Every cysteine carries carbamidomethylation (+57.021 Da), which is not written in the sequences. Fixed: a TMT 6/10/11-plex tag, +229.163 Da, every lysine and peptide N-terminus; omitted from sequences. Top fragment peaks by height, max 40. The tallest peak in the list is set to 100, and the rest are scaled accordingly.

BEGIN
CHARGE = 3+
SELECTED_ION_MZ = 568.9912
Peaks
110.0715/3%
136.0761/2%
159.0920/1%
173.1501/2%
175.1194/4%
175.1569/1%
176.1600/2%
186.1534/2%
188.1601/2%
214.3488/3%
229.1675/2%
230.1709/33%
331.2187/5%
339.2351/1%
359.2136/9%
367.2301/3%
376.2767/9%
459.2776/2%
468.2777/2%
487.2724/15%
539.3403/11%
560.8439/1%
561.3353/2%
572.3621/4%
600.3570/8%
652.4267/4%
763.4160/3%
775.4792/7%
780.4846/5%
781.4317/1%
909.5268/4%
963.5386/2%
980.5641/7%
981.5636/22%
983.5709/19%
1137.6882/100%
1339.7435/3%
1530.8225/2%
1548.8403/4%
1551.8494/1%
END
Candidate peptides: {"HTLAYDKGWR": 0.90}
Mods: only the fixed ones | Chemical formula: C73[13C]8H123N19[15N]2O19 | Theoretical neutral mass: 1703.9513 Da | Backbone bonds with an ion: 4 of 9 | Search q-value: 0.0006 | Source protein: Pre-mRNA-processing-splicing factor 8 (PRPF8, Q6P2Q9) | Protein's organism: Homo sapiens
Annotation: {"175.12": "y1 +R", "775.48": "y4 +KGW", "367.23": "b1 +H", "468.28": "b2 +T", "339.24": "a1", "110.07": "immonium H", "136.08": "immonium Y", "159.09": "immonium W", "230.17": "tag ion"}

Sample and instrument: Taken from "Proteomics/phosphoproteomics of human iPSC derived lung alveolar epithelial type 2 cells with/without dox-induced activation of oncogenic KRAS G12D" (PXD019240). Origin (species): Homo sapiens. Conditions of this sample: strain: iPSC line with NKX2-1 GFP and SFTPC tdTomato reporters; material: iPSC-derived alveolar epithelial type 2 cells; genotype: doxycycline-inducible KRAS G12D in AAVS1; extract: whole proteome; tmt mix: doxycycline vs vehicle. The protease here was trypsin. Instrument used: Q Exactive HF-X. These are deconvoluted peaks, so an ion of higher charge, the precursor included, can appear at its 1+ m/z.